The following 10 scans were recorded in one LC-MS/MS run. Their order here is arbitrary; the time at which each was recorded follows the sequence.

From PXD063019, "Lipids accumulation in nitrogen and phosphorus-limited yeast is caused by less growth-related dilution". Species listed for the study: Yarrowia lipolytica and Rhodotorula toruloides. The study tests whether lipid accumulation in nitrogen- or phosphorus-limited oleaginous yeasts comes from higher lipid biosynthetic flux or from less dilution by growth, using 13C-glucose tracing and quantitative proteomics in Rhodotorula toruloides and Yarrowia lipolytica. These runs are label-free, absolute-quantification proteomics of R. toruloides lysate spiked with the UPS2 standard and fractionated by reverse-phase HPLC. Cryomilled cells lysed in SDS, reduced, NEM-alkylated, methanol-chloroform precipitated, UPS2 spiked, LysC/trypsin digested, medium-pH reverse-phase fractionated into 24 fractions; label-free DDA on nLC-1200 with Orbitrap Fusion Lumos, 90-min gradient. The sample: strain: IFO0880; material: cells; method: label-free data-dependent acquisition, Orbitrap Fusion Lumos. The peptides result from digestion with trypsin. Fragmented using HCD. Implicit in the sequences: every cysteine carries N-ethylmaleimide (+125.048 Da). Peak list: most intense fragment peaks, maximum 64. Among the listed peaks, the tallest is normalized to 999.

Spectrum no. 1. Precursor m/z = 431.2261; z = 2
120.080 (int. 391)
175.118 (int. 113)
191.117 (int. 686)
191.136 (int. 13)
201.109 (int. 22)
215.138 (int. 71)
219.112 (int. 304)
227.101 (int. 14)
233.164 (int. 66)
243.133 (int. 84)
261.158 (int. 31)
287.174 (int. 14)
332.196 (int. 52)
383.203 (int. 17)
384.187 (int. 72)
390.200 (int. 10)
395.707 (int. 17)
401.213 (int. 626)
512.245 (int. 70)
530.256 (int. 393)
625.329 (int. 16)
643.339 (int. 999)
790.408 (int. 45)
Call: AFLEPER (99%)
Identified fragments:
120.080 → F immonium
175.118 → y1
191.117 → a2
215.138 → internal LE-CO
219.112 → b2
227.101 → internal EP
233.164 → internal FL-CO
243.133 → internal LE
261.158 → internal FL
332.196 → b3
383.203 → y3-H2O
384.187 → y3-NH3
390.200 → internal FLE
395.707 → y6++
401.213 → y3
512.245 → y4-H2O
530.256 → y4
625.329 → y5-H2O
643.339 → y5
790.408 → y6
RT: 37.3 min

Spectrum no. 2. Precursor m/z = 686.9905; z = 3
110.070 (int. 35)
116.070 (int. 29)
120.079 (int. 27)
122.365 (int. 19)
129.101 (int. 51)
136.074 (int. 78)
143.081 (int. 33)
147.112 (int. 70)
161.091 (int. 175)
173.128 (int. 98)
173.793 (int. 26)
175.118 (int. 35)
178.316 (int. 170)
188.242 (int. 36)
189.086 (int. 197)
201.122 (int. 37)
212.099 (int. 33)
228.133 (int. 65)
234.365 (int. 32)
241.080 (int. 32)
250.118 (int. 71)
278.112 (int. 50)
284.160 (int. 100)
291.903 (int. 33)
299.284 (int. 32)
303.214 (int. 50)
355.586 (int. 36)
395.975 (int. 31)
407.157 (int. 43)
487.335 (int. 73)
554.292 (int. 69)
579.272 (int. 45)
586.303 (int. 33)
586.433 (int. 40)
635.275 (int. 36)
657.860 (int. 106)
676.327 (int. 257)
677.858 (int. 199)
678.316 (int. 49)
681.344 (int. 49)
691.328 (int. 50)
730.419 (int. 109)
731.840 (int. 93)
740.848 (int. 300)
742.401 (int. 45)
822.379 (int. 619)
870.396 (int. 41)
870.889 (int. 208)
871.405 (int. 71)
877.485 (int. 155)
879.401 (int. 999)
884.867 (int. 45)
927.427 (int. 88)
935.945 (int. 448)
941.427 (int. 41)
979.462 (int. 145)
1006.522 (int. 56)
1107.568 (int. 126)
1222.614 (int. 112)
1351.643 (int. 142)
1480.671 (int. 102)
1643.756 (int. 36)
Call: TSINYEEDTEFNEALRK (99%)
Identified fragments:
120.079 → F immonium
129.101 → y1-H2O
136.074 → Y immonium
147.112 → y1
161.091 → a2
173.128 → internal SI-CO
189.086 → b2
201.122 → internal SI
228.133 → internal IN
250.118 → internal NY-CO
278.112 → internal NY
284.160 → b3-H2O
303.214 → y2
407.157 → internal NYE
487.335 → y4
554.292 → y9++
579.272 → b5
676.327 → y11++
730.419 → y6
731.840 → y12-H2O++
740.848 → y12++
822.379 → y13++
870.396 → y14-H2O++
870.889 → y14-NH3++
877.485 → y7
879.401 → y14++
927.427 → y15-NH3++
935.945 → y15++
979.462 → y16++
1006.522 → y8
1107.568 → y9
1222.614 → y10
1351.643 → y11
1480.671 → y12
1643.756 → y13
RT: 51.6 min

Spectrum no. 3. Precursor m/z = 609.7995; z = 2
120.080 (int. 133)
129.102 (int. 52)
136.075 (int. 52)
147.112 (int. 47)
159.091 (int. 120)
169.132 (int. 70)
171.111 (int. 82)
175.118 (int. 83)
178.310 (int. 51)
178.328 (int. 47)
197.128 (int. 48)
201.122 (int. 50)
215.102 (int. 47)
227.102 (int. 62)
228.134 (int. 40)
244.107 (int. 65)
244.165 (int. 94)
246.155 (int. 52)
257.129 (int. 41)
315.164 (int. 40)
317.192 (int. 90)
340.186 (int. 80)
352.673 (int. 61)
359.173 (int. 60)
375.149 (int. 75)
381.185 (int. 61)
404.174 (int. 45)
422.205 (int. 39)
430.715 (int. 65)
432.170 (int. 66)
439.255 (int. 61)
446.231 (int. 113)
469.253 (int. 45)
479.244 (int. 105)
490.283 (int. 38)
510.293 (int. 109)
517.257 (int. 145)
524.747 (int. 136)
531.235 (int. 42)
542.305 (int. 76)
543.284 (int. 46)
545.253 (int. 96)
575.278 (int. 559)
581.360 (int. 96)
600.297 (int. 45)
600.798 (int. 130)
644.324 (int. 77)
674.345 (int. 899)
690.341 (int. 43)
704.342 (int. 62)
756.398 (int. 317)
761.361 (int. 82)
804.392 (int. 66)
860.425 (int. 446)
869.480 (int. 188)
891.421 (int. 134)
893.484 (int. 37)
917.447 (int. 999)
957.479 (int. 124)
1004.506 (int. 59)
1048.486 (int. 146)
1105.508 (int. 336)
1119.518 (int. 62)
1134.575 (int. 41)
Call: LGMGWVEEAAR (99%)
Identified fragments:
159.091 → W immonium
171.111 → b2
175.118 → y1
244.107 → internal GW
246.155 → y2
317.192 → y3
359.173 → b4
375.149 → internal MGW
422.205 → y7-NH3++
430.715 → y7++
432.170 → internal GMGW
446.231 → y4
517.257 → a5
524.747 → y9++
545.253 → b5
575.278 → y5
600.798 → prec-H2O++
644.324 → b6
674.345 → y6
860.425 → y7
917.447 → y8
1048.486 → y9
1105.508 → y10
Another precursor seems to contribute: RTGNIVDIPVGPDM[+15.9949]LGR (3+), giving b5 542.305, y6 704.342, b7 756.398, y7 761.361, b8 869.480, y9 957.479
RT: 61.7 min

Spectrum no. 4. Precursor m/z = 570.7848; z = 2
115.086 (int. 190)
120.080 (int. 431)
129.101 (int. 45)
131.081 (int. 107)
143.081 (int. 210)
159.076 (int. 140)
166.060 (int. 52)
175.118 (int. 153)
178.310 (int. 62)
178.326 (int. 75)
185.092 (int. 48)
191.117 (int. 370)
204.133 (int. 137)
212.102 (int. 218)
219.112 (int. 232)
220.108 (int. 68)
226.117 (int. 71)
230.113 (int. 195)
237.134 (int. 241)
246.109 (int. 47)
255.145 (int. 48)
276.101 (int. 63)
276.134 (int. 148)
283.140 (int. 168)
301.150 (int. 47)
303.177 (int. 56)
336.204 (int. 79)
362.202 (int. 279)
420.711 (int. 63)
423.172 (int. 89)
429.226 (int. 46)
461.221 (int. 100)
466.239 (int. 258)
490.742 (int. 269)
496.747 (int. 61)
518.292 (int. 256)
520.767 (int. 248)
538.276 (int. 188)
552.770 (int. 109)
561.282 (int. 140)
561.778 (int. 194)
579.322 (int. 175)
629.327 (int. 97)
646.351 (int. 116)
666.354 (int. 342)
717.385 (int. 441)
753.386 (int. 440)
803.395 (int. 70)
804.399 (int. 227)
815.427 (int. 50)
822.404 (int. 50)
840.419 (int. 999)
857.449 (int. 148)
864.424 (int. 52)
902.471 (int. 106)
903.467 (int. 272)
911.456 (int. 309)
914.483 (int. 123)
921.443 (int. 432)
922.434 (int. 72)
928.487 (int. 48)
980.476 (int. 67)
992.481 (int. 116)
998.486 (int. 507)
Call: AASASSSIYQR (99%)
Identified fragments:
115.086 → a2
131.081 → internal AS-CO
143.081 → b2
159.076 → internal AS
175.118 → y1
212.102 → b3-H2O
230.113 → b3
246.109 → internal SAS
283.140 → b4-H2O
301.150 → b4
303.177 → y2
420.711 → y7++
466.239 → y3
490.742 → y9-H2O++
561.778 → prec-H2O++
579.322 → y4
666.354 → y5
753.386 → y6
822.404 → y7-H2O
840.419 → y7
911.456 → y8
980.476 → y9-H2O
998.486 → y9
Another precursor seems to contribute: FAGM[+15.9949]AQGVGTGK (2+), giving y2 204.133, b2 219.112, b3 276.134, y4 362.202, b4 423.172, y6 518.292, y7 646.351, y8 717.385, y9 864.424, y10 921.443, y11 992.481
RT: 22.3 min

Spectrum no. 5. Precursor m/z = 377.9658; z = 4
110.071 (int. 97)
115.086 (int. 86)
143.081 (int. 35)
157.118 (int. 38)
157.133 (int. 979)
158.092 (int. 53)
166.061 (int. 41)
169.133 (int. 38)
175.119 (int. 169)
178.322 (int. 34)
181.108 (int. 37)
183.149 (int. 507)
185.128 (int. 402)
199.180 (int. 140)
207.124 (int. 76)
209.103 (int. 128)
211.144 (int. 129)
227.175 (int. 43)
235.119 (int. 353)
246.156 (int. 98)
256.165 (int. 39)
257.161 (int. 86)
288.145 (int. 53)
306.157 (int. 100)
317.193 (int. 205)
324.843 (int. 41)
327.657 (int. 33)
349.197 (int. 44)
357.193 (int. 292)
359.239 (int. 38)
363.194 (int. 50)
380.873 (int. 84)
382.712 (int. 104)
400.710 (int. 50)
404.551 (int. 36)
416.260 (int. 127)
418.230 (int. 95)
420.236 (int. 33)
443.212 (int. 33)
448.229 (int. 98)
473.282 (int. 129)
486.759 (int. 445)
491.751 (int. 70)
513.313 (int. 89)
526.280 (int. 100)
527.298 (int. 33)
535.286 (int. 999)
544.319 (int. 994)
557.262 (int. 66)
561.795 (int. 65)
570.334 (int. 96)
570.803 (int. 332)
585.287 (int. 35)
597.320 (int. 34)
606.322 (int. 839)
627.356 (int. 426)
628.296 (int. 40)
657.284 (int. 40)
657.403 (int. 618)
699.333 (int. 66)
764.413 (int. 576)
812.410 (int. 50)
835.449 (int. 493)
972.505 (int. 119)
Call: ALIAAPHAHGGPVAAR (99%)
Identified fragments:
110.071 → H immonium
115.086 → internal AA-CO
143.081 → internal AA
157.133 → a2
158.092 → y1-NH3
175.119 → y1
181.108 → internal HA-CO
185.128 → b2
199.180 → internal LI-CO
207.124 → internal PH-CO
209.103 → internal HA
227.175 → internal LI
235.119 → internal PH
246.156 → y2
256.165 → internal IAA
257.161 → y5++
306.157 → internal APH
317.193 → y3
324.843 → y10+++
357.193 → y11+++
380.873 → y12+++
382.712 → y8++
404.551 → y13+++
416.260 → y4
418.230 → y9++
443.212 → internal PHAH
486.759 → y10++
513.313 → y5
535.286 → y11++
570.334 → y6
570.803 → y12++
606.322 → y13++
627.356 → y7
764.413 → y8
835.449 → y9
972.505 → y10
RT: 31.3 min

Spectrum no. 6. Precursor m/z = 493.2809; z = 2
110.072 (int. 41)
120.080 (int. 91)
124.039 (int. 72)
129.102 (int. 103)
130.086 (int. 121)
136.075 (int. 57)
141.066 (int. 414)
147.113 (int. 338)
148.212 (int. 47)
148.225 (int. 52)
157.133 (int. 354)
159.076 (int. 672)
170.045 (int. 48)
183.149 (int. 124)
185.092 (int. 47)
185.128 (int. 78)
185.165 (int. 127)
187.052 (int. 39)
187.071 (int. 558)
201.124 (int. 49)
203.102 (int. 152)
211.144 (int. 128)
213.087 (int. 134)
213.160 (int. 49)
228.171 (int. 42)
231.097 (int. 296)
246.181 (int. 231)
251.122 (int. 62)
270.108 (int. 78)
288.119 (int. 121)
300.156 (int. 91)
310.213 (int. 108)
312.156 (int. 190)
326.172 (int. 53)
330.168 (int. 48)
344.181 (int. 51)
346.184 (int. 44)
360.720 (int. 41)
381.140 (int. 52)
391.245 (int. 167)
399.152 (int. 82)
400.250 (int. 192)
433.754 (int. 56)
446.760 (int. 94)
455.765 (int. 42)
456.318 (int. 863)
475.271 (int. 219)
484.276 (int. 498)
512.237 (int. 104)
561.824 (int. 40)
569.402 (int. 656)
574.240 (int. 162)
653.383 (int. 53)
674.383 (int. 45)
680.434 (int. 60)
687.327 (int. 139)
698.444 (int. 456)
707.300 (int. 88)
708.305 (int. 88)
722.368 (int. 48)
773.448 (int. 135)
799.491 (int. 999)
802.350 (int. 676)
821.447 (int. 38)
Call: GETELPIVK (99%)
Identified fragments:
129.102 → y1-H2O
130.086 → y1-NH3
147.113 → y1
159.076 → a2
183.149 → internal LP-CO
185.165 → internal IV-CO
187.071 → b2
203.102 → internal ET-CO
211.144 → internal LP
213.087 → internal ET-H2O
213.160 → internal IV
228.171 → y2-H2O
231.097 → internal ET
246.181 → y2
270.108 → b3-H2O
288.119 → b3
310.213 → internal PIV
326.172 → internal TEL-H2O
344.181 → internal TEL
391.245 → y7-H2O++
399.152 → b4-H2O
400.250 → y7++
455.765 → y8-H2O++
456.318 → y4
484.276 → prec-H2O++
512.237 → b5-H2O
569.402 → y5
680.434 → y6-H2O
698.444 → y6
722.368 → b7-H2O
799.491 → y7
821.447 → b8-H2O
Another precursor seems to contribute: AIDICGNR (2+), giving b2 185.128, b3 300.156, y3 346.184, y4 574.240, y5 687.327, y6 802.350
RT: 47.5 min

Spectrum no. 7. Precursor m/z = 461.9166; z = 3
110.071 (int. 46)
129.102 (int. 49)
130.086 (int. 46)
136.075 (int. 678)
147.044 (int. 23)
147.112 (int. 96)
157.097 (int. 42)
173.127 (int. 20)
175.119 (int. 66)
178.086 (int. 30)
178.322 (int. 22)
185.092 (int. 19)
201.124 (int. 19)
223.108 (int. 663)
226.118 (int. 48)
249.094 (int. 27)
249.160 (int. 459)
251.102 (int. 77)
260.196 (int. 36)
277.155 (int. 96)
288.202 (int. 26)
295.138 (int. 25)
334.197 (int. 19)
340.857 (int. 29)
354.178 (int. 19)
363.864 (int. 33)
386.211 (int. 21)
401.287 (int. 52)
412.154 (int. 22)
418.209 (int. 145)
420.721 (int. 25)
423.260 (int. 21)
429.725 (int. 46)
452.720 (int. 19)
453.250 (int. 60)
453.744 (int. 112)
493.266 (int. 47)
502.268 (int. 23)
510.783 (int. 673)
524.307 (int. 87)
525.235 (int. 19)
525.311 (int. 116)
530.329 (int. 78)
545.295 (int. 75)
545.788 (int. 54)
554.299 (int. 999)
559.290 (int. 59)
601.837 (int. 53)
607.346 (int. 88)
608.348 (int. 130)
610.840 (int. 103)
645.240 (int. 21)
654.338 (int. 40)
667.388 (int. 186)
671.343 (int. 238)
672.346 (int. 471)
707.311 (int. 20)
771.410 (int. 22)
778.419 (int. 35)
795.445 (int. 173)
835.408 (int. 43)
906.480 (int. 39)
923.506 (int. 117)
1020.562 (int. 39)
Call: YLSPQQHELLR (99%)
Identified fragments:
110.071 → H immonium
136.075 → Y immonium
157.097 → internal SP-CO
173.127 → internal LS-CO
175.119 → y1
185.092 → internal SP
201.124 → internal LS
226.118 → internal PQ
249.160 → a2
277.155 → b2
288.202 → y2
334.197 → y5++
340.857 → y8+++
354.178 → internal PQQ
401.287 → y3
453.250 → y7-H2O++
453.744 → y7-NH3++
502.268 → y8-NH3++
510.783 → y8++
530.329 → y4
545.295 → y9-H2O++
545.788 → y9-NH3++
554.299 → y9++
601.837 → y10-H2O++
610.840 → y10++
667.388 → y5
778.419 → y6-NH3
795.445 → y6
906.480 → y7-NH3
923.506 → y7
1020.562 → y8
RT: 38.3 min

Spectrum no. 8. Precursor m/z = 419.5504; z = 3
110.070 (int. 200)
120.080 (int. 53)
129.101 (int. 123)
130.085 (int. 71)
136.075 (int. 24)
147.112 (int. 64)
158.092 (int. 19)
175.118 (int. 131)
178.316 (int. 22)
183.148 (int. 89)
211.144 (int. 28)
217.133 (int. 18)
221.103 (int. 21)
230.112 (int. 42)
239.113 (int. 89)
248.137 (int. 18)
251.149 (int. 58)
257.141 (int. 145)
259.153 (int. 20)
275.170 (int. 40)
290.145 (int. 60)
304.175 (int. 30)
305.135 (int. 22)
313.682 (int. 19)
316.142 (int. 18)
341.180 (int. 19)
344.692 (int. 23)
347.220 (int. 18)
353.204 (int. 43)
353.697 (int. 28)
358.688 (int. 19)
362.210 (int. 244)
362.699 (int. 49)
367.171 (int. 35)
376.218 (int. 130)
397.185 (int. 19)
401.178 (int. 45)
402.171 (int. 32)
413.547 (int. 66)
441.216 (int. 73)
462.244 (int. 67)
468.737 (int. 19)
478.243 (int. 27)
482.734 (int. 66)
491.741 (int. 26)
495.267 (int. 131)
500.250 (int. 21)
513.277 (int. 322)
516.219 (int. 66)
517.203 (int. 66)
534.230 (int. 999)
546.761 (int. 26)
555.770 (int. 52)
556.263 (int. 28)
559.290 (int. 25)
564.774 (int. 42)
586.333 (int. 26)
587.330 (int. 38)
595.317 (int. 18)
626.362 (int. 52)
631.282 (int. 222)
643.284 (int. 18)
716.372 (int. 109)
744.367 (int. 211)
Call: RFDDPIHTQK (99%)
Identified fragments:
110.070 → H immonium
120.080 → F immonium
129.101 → y1-H2O
130.085 → y1-NH3
147.112 → y1
183.148 → internal PI-CO
211.144 → internal PI
221.103 → internal HT-H2O
230.112 → internal TQ
239.113 → internal HT
248.137 → y4-H2O++
251.149 → internal IH
257.141 → y4++
275.170 → y2
304.175 → b2
313.682 → y5++
316.142 → b5++
353.204 → y6-H2O++
353.697 → y6-NH3++
362.210 → y6++
367.171 → internal HTQ
376.218 → y3
402.171 → b3-NH3
413.547 → prec-H2O+++
441.216 → b7++
482.734 → b8-H2O++
491.741 → b8++
495.267 → y4-H2O
513.277 → y4
516.219 → b4-H2O
517.203 → b4-NH3
534.230 → b4
546.761 → b9-H2O++
555.770 → b9++
626.362 → y5
631.282 → b5
716.372 → a6
744.367 → b6
RT: 26.4 min

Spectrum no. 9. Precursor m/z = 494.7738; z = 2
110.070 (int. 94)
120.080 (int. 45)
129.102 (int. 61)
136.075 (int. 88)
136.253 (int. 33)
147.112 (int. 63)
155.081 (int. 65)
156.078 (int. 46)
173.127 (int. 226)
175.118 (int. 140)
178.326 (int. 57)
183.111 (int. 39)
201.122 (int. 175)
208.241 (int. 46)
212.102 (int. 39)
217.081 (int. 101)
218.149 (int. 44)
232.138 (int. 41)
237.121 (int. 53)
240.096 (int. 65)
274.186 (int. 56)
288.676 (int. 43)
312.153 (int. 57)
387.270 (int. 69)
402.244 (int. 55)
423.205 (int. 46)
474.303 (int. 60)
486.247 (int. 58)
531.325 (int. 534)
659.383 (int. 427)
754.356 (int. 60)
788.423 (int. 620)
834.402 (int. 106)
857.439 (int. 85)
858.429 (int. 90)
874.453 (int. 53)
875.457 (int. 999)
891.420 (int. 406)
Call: ISEQGSLVR (99%)
Identified fragments:
173.127 → a2
175.118 → y1
183.111 → b2-H2O
201.122 → b2
217.081 → internal SE
274.186 → y2
312.153 → b3-H2O
387.270 → y3
474.303 → y4
531.325 → y5
659.383 → y6
788.423 → y7
857.439 → y8-H2O
858.429 → y8-NH3
875.457 → y8
RT: 28.6 min

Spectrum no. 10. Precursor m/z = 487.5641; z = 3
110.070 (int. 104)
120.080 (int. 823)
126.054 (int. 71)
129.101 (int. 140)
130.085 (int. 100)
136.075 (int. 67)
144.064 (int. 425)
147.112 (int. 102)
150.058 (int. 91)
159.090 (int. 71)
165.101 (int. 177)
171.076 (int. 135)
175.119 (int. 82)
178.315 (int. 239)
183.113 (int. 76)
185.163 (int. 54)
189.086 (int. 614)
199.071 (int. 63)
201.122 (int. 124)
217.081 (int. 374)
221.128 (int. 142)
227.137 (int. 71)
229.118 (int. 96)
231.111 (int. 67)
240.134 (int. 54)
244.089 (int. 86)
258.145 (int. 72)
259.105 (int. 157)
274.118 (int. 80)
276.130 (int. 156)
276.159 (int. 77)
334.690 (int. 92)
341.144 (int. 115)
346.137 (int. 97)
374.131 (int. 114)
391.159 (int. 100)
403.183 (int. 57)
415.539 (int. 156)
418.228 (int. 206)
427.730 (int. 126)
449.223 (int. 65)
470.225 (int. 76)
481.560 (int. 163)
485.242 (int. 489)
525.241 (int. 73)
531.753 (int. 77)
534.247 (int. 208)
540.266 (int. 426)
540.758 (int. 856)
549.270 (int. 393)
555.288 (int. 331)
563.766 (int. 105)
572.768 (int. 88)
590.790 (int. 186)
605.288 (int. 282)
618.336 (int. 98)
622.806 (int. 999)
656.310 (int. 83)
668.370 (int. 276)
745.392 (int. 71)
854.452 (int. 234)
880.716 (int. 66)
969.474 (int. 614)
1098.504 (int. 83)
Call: DTFQDWLHAAEK (99%)
Identified fragments:
110.070 → H immonium
120.080 → F immonium
129.101 → y1-H2O
130.085 → y1-NH3
147.112 → y1
159.090 → W immonium
189.086 → a2
199.071 → b2-H2O
217.081 → b2
258.145 → y2-H2O
276.159 → y2
334.690 → y6++
346.137 → b3-H2O
391.159 → internal FQD
415.539 → y10+++
418.228 → y4
427.730 → y7++
449.223 → y11+++
481.560 → prec-H2O+++
485.242 → y8++
540.266 → y9-H2O++
540.758 → y9-NH3++
549.270 → y9++
555.288 → y5
622.806 → y10++
668.370 → y6
854.452 → y7
969.474 → y8
RT: 71.1 min